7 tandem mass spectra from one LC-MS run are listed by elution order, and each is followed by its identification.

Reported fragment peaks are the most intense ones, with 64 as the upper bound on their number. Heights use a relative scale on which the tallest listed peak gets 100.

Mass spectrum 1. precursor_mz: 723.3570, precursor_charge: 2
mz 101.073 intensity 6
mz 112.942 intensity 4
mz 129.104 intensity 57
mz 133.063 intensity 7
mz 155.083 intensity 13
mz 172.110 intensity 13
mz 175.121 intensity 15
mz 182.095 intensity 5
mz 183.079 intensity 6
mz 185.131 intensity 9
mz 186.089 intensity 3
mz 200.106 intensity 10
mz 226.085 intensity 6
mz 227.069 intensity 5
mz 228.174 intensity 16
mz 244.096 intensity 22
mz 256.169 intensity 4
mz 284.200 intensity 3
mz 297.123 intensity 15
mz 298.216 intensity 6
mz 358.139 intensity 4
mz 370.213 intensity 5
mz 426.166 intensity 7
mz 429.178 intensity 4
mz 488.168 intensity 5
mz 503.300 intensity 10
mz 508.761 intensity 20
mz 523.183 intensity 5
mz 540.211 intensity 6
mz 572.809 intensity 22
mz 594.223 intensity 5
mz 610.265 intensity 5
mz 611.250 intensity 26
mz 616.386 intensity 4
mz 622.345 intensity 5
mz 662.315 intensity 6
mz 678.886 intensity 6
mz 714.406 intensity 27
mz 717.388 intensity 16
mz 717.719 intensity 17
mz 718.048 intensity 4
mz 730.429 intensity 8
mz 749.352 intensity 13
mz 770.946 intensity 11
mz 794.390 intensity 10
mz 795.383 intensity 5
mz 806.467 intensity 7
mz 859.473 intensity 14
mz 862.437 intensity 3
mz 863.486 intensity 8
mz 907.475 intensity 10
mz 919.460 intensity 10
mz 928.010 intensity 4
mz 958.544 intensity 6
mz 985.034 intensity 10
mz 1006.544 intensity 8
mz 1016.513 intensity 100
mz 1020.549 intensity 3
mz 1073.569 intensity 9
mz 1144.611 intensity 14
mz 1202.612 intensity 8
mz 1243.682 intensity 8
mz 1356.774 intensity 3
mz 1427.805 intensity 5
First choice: DQEDVENLGGTLR, 99%
PTMs: none
Calculated monoisotopic mass: 1444.6794 Da
Matched intensity: 16%
Source protein: CTP synthase (pyrG, A0AB35G1U6)
Taxon: Leuconostoc gelidum
Fragment assignments: [(101.073, "imm Q"), (175.121, "y1"), (226.085, "b2-H2O"), (227.069, "b2-NH3"), (244.096, "b2"), (488.168, "b4"), (503.300, "y5"), (616.386, "y6"), (730.429, "y7"), (859.473, "y8"), (958.544, "y9"), (1073.569, "y10"), (1202.612, "y11")]
Another precursor seems to contribute: QANENAIAIVKPGISGSEVDR (3+), giving b2 200.106, y6 662.315, y7 749.352, y8 862.437, y9 919.460, y10 1016.513, y11 1144.611, y12 1243.682, y13 1356.774, y14 1427.805

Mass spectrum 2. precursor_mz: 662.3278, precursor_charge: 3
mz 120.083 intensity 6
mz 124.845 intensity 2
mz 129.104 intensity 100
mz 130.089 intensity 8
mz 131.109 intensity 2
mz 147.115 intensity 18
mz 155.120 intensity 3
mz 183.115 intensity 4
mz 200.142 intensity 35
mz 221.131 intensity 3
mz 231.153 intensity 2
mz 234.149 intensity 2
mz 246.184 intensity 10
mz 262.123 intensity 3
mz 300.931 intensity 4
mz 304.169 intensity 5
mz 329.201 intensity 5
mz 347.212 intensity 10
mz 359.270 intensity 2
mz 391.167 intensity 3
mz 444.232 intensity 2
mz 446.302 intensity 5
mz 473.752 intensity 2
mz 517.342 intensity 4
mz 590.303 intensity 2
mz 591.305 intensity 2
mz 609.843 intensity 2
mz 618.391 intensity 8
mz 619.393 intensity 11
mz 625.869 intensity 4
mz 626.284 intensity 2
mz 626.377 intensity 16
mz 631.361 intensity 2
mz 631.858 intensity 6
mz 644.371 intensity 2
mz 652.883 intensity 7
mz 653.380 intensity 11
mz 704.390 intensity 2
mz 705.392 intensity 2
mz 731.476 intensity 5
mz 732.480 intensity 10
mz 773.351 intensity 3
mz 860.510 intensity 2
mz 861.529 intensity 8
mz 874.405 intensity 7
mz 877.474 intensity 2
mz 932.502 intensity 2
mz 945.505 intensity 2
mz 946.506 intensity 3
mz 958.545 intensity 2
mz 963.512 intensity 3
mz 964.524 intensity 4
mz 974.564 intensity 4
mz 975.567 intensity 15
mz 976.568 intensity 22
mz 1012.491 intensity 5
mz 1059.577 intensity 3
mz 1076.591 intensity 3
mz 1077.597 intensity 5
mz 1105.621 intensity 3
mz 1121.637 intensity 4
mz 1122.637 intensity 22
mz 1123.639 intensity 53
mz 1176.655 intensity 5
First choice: LQHVFTDNGVTFYNDSK, 90%
PTMs: none
Calculated monoisotopic mass: 1983.9327 Da
Matched intensity: 30%
Source protein: UDP-N-acetylmuramoylalanine--D-glutamate ligase (murD, A0AB35FYL0)
Taxon: Leuconostoc gelidum
Fragment assignments: [(120.083, "imm F"), (129.104, "y1-H2O"), (130.089, "y1-NH3"), (147.115, "y1"), (234.149, "y2"), (304.169, "b5-H2O++"), (626.284, "y5"), (773.351, "y6"), (874.405, "y7"), (1012.491, "b9")]
Another precursor seems to contribute: AKFNEITASLVK (2+), giving b2 200.142, y2 246.184, b3 347.212, y3 359.270, y4 446.302, y5 517.342, b5 590.303, y6 618.391, y7 731.476, y9 974.564, y10 1121.637

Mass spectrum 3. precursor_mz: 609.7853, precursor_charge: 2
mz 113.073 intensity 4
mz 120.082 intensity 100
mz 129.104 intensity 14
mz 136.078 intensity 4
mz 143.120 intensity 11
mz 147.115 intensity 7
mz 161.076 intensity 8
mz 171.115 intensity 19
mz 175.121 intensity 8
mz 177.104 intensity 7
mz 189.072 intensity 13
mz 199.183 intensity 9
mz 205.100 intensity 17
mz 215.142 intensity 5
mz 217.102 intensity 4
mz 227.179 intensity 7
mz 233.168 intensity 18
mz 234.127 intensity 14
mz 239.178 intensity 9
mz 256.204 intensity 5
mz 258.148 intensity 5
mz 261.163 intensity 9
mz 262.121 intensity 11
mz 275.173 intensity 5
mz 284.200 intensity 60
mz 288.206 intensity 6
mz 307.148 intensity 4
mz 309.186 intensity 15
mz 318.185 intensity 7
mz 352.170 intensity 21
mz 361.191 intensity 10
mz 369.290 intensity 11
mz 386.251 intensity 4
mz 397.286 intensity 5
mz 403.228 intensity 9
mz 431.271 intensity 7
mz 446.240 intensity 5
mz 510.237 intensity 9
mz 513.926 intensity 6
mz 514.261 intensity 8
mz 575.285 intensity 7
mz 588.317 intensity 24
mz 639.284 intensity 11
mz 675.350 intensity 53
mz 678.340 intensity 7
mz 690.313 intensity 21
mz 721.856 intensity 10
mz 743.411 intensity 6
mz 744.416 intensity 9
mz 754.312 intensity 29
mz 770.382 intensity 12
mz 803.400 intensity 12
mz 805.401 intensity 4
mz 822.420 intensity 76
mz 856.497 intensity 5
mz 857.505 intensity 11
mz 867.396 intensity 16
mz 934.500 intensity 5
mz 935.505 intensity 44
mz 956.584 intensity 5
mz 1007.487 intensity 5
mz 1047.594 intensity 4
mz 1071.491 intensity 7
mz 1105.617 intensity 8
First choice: FGFLDESTM(+15.99)R, 99%
PTMs: oxidation on M9
Calculated monoisotopic mass: 1217.5387 Da
Matched intensity: 32%
Fragment assignments: [(120.082, "imm F"), (175.121, "y1"), (177.104, "a2"), (205.100, "b2"), (318.185, "int GFL"), (352.170, "b3"), (446.240, "y4-CH4SO"), (510.237, "y4"), (575.285, "y5-CH4SO"), (639.284, "y5"), (690.313, "y6-CH4SO"), (754.312, "y6"), (803.400, "y7-CH4SO"), (867.396, "y7"), (1007.487, "y9-CH4SO"), (1071.491, "y9")]
Another precursor seems to contribute: LGILFSGQGAQK (2+), giving y1 147.115, b2 171.115, y2 275.173, b3 284.200, b4 397.286, y6 588.317, y7 675.350, y8 822.420, y9 935.505, y11 1105.617

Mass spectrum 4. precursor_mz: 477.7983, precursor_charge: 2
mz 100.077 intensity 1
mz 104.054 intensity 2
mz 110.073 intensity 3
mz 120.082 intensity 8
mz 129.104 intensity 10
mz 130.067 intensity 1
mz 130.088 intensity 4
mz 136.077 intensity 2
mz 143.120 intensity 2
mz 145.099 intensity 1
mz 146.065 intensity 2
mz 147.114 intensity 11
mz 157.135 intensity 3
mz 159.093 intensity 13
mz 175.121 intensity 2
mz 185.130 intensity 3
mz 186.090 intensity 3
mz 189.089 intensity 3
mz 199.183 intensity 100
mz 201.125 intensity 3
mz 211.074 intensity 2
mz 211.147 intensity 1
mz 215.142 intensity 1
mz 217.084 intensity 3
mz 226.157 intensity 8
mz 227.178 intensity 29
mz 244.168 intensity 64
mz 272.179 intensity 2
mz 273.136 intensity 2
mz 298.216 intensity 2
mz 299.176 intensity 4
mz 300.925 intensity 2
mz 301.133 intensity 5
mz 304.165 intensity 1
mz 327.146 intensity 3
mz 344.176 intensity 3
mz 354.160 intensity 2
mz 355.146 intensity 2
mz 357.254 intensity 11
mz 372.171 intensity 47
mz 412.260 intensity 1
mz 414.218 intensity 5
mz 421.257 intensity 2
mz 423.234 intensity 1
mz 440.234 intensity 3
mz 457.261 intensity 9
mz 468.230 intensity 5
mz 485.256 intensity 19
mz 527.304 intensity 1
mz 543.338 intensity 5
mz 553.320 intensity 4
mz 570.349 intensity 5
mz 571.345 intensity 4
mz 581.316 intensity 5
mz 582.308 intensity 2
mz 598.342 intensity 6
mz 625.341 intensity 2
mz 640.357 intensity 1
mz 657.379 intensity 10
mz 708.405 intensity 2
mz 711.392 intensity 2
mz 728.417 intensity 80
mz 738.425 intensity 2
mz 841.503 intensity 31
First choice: ILANWLPK, 99%
PTMs: none
Calculated monoisotopic mass: 953.5698 Da
Matched intensity: 85%
Source protein: carbonic anhydrase (KII88_00520, A0AB35FWV9)
Taxon: Leuconostoc gelidum
Fragment assignments: [(129.104, "y1-H2O"), (130.088, "y1-NH3"), (147.114, "y1"), (157.135, "int LA-CO"), (159.093, "imm W"), (185.130, "int LA"), (186.090, "int AN"), (199.183, "a2"), (211.147, "int LP"), (226.157, "y2-H2O"), (227.178, "b2"), (244.168, "y2"), (273.136, "int NW-CO"), (298.216, "b3"), (299.176, "int LAN"), (301.133, "int NW"), (357.254, "y3"), (372.171, "int ANW"), (412.260, "b4"), (414.218, "int NWL"), (421.257, "y7++"), (485.256, "int LANW"), (543.338, "y4"), (570.349, "a5"), (581.316, "b5-NH3"), (598.342, "b5"), (640.357, "y5-NH3"), (657.379, "y5"), (711.392, "y6-NH3"), (728.417, "y6"), (841.503, "y7")]

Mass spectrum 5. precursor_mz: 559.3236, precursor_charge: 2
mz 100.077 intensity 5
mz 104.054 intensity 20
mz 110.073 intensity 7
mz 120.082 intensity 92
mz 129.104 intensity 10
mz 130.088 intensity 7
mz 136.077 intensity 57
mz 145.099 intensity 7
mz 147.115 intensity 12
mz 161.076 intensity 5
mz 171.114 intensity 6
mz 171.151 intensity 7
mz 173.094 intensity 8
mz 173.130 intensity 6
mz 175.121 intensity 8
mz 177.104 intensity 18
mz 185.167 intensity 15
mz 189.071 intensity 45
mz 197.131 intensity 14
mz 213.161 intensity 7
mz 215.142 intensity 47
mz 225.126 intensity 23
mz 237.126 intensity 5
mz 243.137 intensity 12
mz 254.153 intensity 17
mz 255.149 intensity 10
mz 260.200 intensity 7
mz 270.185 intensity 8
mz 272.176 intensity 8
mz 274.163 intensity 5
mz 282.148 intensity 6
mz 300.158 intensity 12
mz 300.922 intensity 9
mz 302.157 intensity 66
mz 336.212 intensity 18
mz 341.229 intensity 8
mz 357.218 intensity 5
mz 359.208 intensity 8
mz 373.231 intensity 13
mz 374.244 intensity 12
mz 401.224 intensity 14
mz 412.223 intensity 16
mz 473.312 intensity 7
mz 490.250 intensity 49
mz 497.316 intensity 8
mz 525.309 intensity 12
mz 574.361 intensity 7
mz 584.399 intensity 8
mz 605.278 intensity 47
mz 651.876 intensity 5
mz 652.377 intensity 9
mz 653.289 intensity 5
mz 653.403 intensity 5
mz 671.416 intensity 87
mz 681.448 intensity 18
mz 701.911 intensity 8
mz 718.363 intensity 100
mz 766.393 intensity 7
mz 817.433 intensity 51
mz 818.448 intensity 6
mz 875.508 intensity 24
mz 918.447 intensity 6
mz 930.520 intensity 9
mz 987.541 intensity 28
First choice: ELGFPTVNIK, 99%
PTMs: none
Calculated monoisotopic mass: 1116.6179 Da
Matched intensity: 35%
Fragment assignments: [(120.082, "imm F"), (129.104, "y1-H2O"), (130.088, "y1-NH3"), (147.115, "y1"), (215.142, "a2"), (225.126, "b2-H2O"), (243.137, "b2"), (260.200, "y2"), (282.148, "b3-H2O"), (300.158, "b3"), (336.212, "y6++"), (357.218, "y3-NH3"), (374.244, "y3"), (412.223, "int PTVN"), (473.312, "y4"), (525.309, "int PTVNI"), (574.361, "y5"), (653.403, "y6-H2O"), (671.416, "y6"), (875.508, "y8")]
Another precursor seems to contribute: MGLVLDMSPR (2+), giving y1 175.121, b2 189.071, y2 272.176, b3 302.157, y3 359.208, b4 401.224, y4 490.250, y5 605.278, y6 718.363, y7 817.433, y8 930.520, y9 987.541

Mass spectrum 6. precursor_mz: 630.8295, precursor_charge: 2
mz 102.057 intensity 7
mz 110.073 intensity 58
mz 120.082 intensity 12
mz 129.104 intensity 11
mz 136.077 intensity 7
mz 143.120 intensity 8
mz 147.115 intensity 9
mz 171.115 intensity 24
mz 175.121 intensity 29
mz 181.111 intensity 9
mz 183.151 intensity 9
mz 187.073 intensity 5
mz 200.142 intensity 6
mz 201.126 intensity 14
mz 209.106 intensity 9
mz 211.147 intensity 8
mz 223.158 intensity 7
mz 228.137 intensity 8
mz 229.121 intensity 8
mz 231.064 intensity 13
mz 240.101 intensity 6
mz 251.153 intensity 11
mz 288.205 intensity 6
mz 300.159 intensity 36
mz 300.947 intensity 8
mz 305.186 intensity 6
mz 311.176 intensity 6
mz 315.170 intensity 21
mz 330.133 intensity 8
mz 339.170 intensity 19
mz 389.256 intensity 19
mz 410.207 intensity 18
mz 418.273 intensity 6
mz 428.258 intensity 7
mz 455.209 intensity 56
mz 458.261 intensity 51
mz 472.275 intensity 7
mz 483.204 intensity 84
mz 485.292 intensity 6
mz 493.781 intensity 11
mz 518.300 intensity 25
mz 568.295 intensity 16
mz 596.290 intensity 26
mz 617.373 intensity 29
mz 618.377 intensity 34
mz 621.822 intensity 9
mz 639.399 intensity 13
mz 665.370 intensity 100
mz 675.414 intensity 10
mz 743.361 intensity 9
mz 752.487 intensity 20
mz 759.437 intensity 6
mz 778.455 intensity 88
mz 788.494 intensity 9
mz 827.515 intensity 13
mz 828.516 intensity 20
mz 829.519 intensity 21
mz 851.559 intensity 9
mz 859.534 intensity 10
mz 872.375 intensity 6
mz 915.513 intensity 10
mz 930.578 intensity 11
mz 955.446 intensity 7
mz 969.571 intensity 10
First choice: (-17.03)-QYAHLFETLR, 99%
PTMs: cyclisation to pyroglutamate on the N-terminus
Calculated monoisotopic mass: 1259.6299 Da
Matched intensity: 57%
Fragment assignments: [(102.057, "imm E"), (110.073, "imm H"), (120.082, "imm F"), (136.077, "imm Y"), (175.121, "y1"), (181.111, "int AH-CO"), (209.106, "int AH"), (223.158, "int HL-CO"), (251.153, "int HL"), (288.205, "y2"), (389.256, "y3"), (455.209, "a4"), (458.261, "y7++"), (483.204, "b4"), (493.781, "y8++"), (518.300, "y4"), (568.295, "a5"), (596.290, "b5"), (621.822, "precursor-H2O++"), (665.370, "y5"), (743.361, "b6"), (778.455, "y6"), (915.513, "y7"), (955.446, "b8-H2O")]

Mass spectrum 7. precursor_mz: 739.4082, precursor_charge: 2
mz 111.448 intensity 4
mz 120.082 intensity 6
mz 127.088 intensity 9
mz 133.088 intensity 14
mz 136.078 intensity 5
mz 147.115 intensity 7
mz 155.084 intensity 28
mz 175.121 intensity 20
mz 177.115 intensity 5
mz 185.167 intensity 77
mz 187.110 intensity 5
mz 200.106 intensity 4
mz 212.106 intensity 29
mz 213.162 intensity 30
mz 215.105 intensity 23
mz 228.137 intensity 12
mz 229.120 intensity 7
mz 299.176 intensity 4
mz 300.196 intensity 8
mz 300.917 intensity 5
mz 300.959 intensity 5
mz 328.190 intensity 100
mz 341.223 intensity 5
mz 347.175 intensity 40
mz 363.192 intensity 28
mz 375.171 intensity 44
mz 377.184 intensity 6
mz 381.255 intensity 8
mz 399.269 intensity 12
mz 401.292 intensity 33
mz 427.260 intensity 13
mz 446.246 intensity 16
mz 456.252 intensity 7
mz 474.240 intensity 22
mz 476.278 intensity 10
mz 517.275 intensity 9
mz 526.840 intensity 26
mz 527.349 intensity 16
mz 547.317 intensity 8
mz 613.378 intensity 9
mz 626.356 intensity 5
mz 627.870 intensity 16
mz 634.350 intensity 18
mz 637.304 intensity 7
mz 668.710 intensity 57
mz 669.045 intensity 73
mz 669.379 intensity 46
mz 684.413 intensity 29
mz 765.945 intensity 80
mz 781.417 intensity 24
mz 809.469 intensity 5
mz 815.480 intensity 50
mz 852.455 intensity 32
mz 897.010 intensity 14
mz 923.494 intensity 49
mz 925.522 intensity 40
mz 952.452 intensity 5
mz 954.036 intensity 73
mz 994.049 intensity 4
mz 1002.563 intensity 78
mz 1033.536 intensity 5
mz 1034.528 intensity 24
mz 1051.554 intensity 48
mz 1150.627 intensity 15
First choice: VDLVQAAFSAISEK, 99%
PTMs: none
Calculated monoisotopic mass: 1476.7824 Da
Matched intensity: 30%
Source protein: ADP-dependent (S)-NAD(P)H-hydrate dehydratase (nnrD, A0AB35G0Z7)
Taxon: Leuconostoc gelidum
Fragment assignments: [(120.082, "imm F"), (147.115, "y1"), (187.110, "a2"), (215.105, "b2"), (299.176, "int VQA"), (300.196, "a3"), (328.190, "b3"), (341.223, "int LVQ"), (363.192, "y3"), (377.184, "int AAFS"), (427.260, "b4"), (456.252, "int DLVQ"), (476.278, "y4"), (517.275, "y10-H2O++"), (547.317, "y5"), (626.356, "b6"), (634.350, "y6"), (781.417, "y7"), (852.455, "y8"), (923.494, "y9"), (1033.536, "y10-H2O"), (1034.528, "y10-NH3"), (1051.554, "y10"), (1150.627, "y11")]

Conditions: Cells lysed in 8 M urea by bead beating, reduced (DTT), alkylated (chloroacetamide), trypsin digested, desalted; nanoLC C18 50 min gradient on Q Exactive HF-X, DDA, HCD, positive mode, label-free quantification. Sample details: material: bacterial cells; medium: meat simulation medium; time: exponential growth phase. Proteins were cut into peptides with trypsin. The peptide ions were fragmented by HCD; the mass spectrometer was Q Exactive HF-X.